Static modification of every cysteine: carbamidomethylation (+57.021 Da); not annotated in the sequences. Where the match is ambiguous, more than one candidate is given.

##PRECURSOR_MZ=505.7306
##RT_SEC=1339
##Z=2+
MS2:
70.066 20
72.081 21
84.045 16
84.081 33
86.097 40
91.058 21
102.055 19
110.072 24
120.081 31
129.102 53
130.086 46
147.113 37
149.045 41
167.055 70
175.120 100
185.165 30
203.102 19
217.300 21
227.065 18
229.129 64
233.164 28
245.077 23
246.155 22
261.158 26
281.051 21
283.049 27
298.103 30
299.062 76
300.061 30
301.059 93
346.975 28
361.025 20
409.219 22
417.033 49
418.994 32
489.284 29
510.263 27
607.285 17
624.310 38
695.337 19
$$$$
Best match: EDAANTYAR - 99%
Modifications: none | Monoisotopic mass: 1009.4465 Da | Share of listed intensity explained: 30% | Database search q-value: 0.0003 | From protein: Tubulin alpha chain-like 3 (Tubal3, Q3UX10) | Species: Mus musculus | Observed mass: 1009.447 Da
Interpreted peaks: 175.120 [y1] | 246.155 [y2] | 409.219 [y3] | 510.263 [y4] | 624.310 [y5] | 695.337 [y6] | 245.077 [b2] | 229.129 [y2-17] | 607.285 [y5-17] | 227.065 [b2-18] | 298.103 [b3-18] | 102.055 [a1] | 84.045 [imm. E-18]

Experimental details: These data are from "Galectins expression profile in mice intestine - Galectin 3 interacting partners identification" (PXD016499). Derived from Mus musculus. The sample: strain: C57BL/6; material: jejunum enterocytes. Digest: trypsin. Fragmentation = HCD.